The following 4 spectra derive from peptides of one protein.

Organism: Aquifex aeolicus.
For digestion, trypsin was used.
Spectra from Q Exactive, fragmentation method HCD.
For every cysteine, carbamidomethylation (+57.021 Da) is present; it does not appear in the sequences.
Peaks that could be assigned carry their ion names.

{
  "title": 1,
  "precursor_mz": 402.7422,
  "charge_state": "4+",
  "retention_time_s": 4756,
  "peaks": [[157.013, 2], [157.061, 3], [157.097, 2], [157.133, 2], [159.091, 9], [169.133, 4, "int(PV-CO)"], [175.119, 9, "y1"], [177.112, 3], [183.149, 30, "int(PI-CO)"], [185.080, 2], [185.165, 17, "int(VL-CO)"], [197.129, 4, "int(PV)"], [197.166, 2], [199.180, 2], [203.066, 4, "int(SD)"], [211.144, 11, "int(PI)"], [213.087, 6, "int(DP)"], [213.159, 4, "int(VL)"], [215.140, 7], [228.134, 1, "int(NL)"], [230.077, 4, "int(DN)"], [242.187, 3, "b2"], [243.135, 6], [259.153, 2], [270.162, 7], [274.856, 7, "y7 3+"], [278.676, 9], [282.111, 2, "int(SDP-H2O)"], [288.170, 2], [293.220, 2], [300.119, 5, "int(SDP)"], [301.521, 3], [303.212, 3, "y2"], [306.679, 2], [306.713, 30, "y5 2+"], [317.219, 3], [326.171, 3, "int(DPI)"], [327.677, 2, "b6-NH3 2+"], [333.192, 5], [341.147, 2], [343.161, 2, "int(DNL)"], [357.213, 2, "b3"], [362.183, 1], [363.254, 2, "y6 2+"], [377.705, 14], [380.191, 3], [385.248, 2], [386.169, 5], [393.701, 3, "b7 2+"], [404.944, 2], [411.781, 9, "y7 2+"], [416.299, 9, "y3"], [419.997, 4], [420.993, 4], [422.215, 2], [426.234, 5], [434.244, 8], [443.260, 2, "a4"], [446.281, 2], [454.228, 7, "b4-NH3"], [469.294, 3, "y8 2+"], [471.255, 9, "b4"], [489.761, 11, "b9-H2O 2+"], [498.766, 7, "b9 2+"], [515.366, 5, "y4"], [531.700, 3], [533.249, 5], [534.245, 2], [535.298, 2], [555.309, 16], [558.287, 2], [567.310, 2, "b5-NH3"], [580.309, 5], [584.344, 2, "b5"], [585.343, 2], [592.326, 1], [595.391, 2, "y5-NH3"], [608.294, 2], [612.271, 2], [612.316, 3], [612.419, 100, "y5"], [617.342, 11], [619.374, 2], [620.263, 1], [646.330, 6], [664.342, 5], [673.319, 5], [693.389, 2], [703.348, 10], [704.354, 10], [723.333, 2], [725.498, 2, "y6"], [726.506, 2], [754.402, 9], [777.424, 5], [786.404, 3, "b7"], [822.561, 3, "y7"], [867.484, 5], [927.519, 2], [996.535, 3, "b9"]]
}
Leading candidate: LKDNLSDPIPVLKR
Match confidence: confident

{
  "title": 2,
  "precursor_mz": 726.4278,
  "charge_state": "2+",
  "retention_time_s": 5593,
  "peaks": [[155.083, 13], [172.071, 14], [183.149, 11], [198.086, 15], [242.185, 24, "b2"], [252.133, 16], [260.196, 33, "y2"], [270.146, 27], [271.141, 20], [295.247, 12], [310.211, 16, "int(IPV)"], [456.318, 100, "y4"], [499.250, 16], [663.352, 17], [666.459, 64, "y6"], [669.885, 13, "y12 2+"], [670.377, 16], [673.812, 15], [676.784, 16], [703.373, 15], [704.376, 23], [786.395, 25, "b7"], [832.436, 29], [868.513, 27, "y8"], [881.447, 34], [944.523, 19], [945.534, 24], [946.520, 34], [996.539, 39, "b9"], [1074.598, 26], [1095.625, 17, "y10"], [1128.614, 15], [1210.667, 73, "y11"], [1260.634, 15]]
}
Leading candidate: LKDNLSDPIPVLK
Match confidence: confident

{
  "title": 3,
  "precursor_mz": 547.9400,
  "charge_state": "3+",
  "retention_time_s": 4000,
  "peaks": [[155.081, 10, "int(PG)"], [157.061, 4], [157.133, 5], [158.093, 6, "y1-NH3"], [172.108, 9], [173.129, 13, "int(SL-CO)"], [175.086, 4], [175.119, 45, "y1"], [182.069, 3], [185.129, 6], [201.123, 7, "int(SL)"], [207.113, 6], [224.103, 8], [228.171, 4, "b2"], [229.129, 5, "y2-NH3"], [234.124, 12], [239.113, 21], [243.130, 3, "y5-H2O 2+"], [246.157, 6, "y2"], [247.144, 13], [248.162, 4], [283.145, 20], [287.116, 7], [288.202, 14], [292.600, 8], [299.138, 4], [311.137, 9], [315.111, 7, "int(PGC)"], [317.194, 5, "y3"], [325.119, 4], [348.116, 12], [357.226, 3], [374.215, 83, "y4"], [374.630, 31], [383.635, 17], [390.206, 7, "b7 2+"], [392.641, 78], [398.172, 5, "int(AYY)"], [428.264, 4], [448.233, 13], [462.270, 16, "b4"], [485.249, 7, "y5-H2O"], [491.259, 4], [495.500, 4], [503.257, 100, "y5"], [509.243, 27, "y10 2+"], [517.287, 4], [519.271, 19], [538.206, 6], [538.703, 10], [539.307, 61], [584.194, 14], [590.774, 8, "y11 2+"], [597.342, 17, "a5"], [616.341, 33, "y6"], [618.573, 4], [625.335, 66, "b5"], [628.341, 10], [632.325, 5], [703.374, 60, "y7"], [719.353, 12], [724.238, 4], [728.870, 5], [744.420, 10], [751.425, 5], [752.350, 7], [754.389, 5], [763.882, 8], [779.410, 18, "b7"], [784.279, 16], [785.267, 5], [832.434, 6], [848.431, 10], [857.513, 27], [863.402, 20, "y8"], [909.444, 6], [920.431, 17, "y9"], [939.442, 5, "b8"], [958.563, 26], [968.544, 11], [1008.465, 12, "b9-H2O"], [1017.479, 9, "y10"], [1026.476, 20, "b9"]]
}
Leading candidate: KVAYYPGCSLEGAAR
Match confidence: confident

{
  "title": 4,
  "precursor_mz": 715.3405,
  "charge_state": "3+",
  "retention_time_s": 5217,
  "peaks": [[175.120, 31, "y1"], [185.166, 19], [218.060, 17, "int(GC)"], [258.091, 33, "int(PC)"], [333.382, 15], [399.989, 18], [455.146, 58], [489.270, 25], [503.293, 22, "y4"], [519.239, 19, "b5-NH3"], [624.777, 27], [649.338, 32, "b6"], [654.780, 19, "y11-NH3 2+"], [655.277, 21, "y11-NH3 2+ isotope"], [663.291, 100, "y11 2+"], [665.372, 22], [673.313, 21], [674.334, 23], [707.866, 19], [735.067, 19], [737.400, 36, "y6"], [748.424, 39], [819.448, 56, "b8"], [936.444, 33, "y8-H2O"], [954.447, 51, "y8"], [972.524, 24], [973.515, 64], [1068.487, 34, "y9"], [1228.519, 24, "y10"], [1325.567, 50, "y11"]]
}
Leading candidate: QGHNVIVAPCNGCSFSLQR
Match confidence: confident

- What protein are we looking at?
  Heterodisulfide reductase subunit B (hdrB, O66718).

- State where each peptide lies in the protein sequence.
  KVAYYPGCSLEGAAR (18-32), QGHNVIVAPCNGCSFSLQR (85-103), LKDNLSDPIPVLK (314-326), LKDNLSDPIPVLKR (314-327).

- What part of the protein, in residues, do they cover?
  The coverage comes to 48 of 331 residues, or 15%.